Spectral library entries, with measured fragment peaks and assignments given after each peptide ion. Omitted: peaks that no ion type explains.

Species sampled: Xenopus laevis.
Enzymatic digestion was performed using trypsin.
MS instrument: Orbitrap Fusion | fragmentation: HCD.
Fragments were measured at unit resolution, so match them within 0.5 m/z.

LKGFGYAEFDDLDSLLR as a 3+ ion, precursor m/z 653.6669
- 136.05 20 [imm Y]
- 175.06 23 [y_1]
- 201.12 29 [y_3²⁺]
- 242.14 9 [b_2]
- 271.06 9 [a_3 or y_2-NH3]
- 288.16 11 [y_2]
- 401.27 13 [y_3]
- 425.13 8 [b_8-NH3²⁺ or b_8-H2O²⁺]
- 488.20 70 [y_4]
- 489.19 28 [y_4+i]
- 603.21 100 [y_5]
- 604.26 39 [y_5+i]
- 666.23 11 [b_6]
- 716.30 39 [y_6]
- 717.33 22 [y_6+i]
- 737.28 21 [b_7]
- 738.25 9 [b_7+i]
- 831.31 47 [y_7]
- 832.34 30 [y_7+i]
- 866.28 28 [b_8]
- 867.22 18 [b_8+i]
- 929.31 6 [y_8-NH3]
- 946.31 55 [y_8]
- 947.40 28 [y_8+i]
- 1013.42 7 [b_9]
- 1093.40 19 [y_9]
- 1094.41 16 [y_9+i]
- 1225.42 4 [b_11-H2O]
- 1243.50 12 [b_11]
Conf.: 0.99

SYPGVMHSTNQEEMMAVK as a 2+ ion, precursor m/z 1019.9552
- 129.18 10 [y_1-H2O]
- 147.08 8 [y_1]
- 222.91 15 [a_2]
- 246.08 12 [y_2]
- 250.88 7 [b_2]
- 317.24 11 [y_3]
- 448.17 7 [y_4]
- 731.01 14 [b_13²⁺]
- 744.28 7 [a_7]
- 772.44 13 [b_7]
- 894.96 100 [y_16²⁺]
- 976.49 7 [y_17²⁺]
- 1180.32 5 [y_10]
- 1267.35 19 [y_11]
- 1268.41 14 [y_11+i]
- 1404.49 20 [y_12]
- 1460.65 6 [b_13]
- 1535.55 10 [y_13]
- 1536.61 6 [y_13+i]
Conf.: 0.99

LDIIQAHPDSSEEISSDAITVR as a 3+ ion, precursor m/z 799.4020
- 175.08 26 [y_1]
- 201.13 34 [a_2]
- 229.10 19 [b_2]
- 342.15 22 [b_3]
- 375.15 28 [y_3]
- 488.29 15 [y_4]
- 559.14 52 [y_5]
- 560.19 14 [y_5+i]
- 580.20 15 [b_11-H2O²⁺]
- 674.38 20 [y_6]
- 761.25 65 [y_7]
- 763.40 30 [a_7]
- 848.36 100 [y_8]
- 849.40 32 [y_8+i]
- 853.29 37 [b_16-H2O²⁺ or b_16-NH3²⁺]
- 961.46 22 [y_9]
- 962.62 28 [y_18-H2O²⁺]
- 1028.27 16 [y_19²⁺]
- 1111.66 14 [b_21²⁺]
- 1435.55 21 [b_13]
- 1436.60 16 [b_13+i]
- 1605.76 12 [y_15]
Conf.: 0.99

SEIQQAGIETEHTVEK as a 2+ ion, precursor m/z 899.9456
- 129.04 24 [y_1-H2O]
- 147.02 27 [y_1]
- 216.96 72 [b_2]
- 312.09 25 [b_3-H2O]
- 330.03 36 [b_3]
- 375.40 32 [y_3]
- 458.01 15 [b_4]
- 586.09 18 [b_5]
- 613.31 29 [y_5]
- 742.39 67 [y_6]
- 743.23 26 [y_6+i]
- 891.34 31 [parent-H2O²⁺]
- 972.41 27 [y_8]
- 1142.41 100 [y_10]
- 1143.44 57 [y_10+i]
- 1196.48 18 [y_11-NH3]
- 1213.60 80 [y_11]
- 1214.55 67 [y_11+i]
- 1341.47 22 [y_12]
Conf.: 0.99